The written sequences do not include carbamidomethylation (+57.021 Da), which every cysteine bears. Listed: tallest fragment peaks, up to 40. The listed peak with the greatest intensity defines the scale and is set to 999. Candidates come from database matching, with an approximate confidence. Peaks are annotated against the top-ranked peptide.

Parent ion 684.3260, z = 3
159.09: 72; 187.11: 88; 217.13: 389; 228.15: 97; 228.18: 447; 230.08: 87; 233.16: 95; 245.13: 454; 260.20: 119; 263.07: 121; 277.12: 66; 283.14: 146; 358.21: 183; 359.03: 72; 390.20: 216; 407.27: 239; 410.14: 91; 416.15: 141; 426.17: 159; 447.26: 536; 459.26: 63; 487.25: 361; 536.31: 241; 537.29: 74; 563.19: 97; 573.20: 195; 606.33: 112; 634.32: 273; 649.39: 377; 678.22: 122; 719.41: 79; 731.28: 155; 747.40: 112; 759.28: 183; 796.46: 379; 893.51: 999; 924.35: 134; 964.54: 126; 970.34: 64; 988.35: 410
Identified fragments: y2 +LK (260.20), y3 +F (407.27), y4 +E (536.31), y5 +I (649.39), y6 +F (796.46), y7 +P (893.51), y7^2 (447.26), y8 +A (964.54), b3 +YFD (426.17), b4 +M[+15.9949] (573.20), b5 +W (759.28), b8 +GGD (988.35), b8-64 (924.35), b8-18 (970.34), a2 (283.14), a5 (731.28), internal-PF-28 (217.13), internal-GGD (230.08), internal-PF (245.13), internal-DM[+15.9949] (263.07), internal-EF (277.12), internal-PFI (358.21), internal-FIE (390.20), internal-FDM[+15.9949] (410.14), internal-WGGD (416.15), internal-PFIE (487.25), internal-PFIEF (634.32), imm W (159.09)
Interpretation: YFDM[+15.9949]WGGDVAPFIEFLK, probability 99%
Mods: oxidation on M4 | Monoisotopic mass: 2049.9546 Da | Precursor error: +0.7 ppm | Intensity explained: 83% | Bonds covered: 11 of 16 | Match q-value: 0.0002 | Observed mass: 2049.956 Da

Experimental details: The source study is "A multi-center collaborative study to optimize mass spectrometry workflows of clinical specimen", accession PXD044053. Origin (species): Homo sapiens. Protein cleavage by trypsin. Peptide fragmentation: HCD.